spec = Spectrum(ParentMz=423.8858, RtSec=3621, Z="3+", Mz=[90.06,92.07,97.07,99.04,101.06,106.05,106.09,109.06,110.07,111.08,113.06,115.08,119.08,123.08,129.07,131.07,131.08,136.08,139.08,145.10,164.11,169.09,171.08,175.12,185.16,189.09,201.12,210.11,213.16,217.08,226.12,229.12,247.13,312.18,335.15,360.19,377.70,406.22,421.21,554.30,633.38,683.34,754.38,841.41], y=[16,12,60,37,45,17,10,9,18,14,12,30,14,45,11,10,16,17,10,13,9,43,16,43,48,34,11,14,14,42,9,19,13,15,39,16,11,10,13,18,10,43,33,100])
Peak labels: 175.12 is y(1); 312.18 is y(2); 554.30 is y(4); 683.34 is y(5); 754.38 is y(6); 377.70 is y(6)^2; 841.41 is y(7); 421.21 is y(7)^2; 217.08 is b(2); 189.09 is a(2); 110.07 is H immonium
Suggested sequence: TDLVSAEELHR
Assignment confidence: confident, 99%
Elemental formula: C53H88N16O20
Monoisotopic mass: 1268.6361 Da
Precursor error: -0.4 ppm
Matched intensity: 36%
Source protein: CobW C-terminal domain-containing protein (CHLRE_05g234652v5, A0A2K3DSM1)
Organism: Chlamydomonas reinhardtii
Neutral mass: 1268.636 Da

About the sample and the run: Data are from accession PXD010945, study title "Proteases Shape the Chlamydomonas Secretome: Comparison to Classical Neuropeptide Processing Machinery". The sample analysed here came from Chlamydomonas reinhardtii. The sample: material: soluble secretome of mating gametes; extract: SDS-PAGE gel slice, tryptic digest. Digestion protease: trypsin. Acquisition instrument: Orbitrap Fusion.